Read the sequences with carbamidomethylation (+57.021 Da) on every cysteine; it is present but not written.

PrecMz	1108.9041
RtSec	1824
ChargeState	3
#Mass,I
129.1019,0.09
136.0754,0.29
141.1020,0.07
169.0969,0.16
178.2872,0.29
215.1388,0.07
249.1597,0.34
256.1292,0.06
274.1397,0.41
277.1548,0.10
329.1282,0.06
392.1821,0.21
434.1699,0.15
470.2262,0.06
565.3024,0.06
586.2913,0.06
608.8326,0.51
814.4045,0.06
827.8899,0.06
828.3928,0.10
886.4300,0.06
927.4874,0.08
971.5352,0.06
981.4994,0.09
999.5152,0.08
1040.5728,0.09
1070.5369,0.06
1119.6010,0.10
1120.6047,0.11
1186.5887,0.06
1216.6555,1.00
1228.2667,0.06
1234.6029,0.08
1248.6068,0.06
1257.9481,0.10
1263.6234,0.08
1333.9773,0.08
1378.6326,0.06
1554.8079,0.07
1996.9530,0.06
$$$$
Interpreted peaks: 1119.60 is y10 | 1216.66 is y11 | 608.83 is y11^2 | 277.15 is b2 | 392.18 is b3 | 827.89 is b14^2 | 129.10 is y1-H2O | 249.16 is a2 | 565.30 is PPELQ internal | 136.08 is immonium Y | 828.39 is b14^2 isotope | 1120.60 is y10 isotope
Putative IDs: {"YIDYGNTEILNRSDIVEIPPELQFSSIAK": "60%"}
Measured neutral mass: 3323.690 Da

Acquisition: The sample was obtained from Mus musculus. The sample: material: chromatoid body from testis; genotype: control (Smg6 floxed, Ngn3-Cre negative); extract: DDX4 immunoprecipitation (chromatoid body isolation). Protease for the digest: trypsin. Spectra were recorded on LTQ Orbitrap Elite using HCD fragmentation.